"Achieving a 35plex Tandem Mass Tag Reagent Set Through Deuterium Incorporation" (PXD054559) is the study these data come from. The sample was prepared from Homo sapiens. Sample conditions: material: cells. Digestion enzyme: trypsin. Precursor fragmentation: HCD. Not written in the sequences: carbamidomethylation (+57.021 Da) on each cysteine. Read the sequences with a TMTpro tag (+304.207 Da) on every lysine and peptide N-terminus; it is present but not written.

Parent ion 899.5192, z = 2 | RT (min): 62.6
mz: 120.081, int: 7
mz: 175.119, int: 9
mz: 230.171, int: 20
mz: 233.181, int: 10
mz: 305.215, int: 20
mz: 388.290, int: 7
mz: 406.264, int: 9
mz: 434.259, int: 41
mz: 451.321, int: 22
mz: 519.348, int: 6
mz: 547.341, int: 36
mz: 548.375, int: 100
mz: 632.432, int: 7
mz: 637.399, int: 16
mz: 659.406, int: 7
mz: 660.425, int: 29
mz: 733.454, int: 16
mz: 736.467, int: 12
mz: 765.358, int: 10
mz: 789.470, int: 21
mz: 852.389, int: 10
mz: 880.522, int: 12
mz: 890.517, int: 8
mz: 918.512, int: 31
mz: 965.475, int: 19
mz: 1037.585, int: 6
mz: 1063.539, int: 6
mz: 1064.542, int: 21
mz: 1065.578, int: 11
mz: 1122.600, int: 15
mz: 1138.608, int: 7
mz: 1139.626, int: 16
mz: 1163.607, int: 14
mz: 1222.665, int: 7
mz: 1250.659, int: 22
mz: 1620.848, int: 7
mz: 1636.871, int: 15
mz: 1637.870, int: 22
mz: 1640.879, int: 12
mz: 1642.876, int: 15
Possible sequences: {"ELIEEFGQPK": "99%"}
Mods: only the fixed ones | Formula: C70[13C]14H134N14[15N]4O24 | Monoisotopic mass: 1797.0169 Da | Precursor mass error: +3.8 ppm | Matched intensity: 65% | Cleavages seen: 9 of 9 | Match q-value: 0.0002 | Protein: Erythroid differentiation-related factor 1 (EDRF1, Q3B7T1) | Protein's organism: Homo sapiens | Precursor neutral mass: 1797.024 Da
Peaks accounted for:
mz: 120.081, int: 7 F immonium
mz: 175.119, int: 9 none
mz: 230.171, int: 20 none
mz: 233.181, int: 10 none
mz: 305.215, int: 20 intact tag
mz: 388.290, int: 7 none
mz: 406.264, int: 9 a1
mz: 434.259, int: 41 b1
mz: 451.321, int: 22 y1
mz: 519.348, int: 6 a2
mz: 547.341, int: 36 b2
mz: 548.375, int: 100 y2
mz: 632.432, int: 7 a3
mz: 637.399, int: 16 none
mz: 659.406, int: 7 y3-NH3
mz: 660.425, int: 29 b3
mz: 733.454, int: 16 y4
mz: 736.467, int: 12 none
mz: 765.358, int: 10 none
mz: 789.470, int: 21 b4
mz: 852.389, int: 10 none
mz: 880.522, int: 12 y5
mz: 890.517, int: 8 prec-H2O++
mz: 918.512, int: 31 b5
mz: 965.475, int: 19 none
mz: 1037.585, int: 6 a6
mz: 1063.539, int: 6 none
mz: 1064.542, int: 21 none
mz: 1065.578, int: 11 b6
mz: 1122.600, int: 15 b7
mz: 1138.608, int: 7 y7
mz: 1139.626, int: 16 none
mz: 1163.607, int: 14 none
mz: 1222.665, int: 7 a8
mz: 1250.659, int: 22 b8
mz: 1620.848, int: 7 none
mz: 1636.871, int: 15 none
mz: 1637.870, int: 22 none
mz: 1640.879, int: 12 none
mz: 1642.876, int: 15 none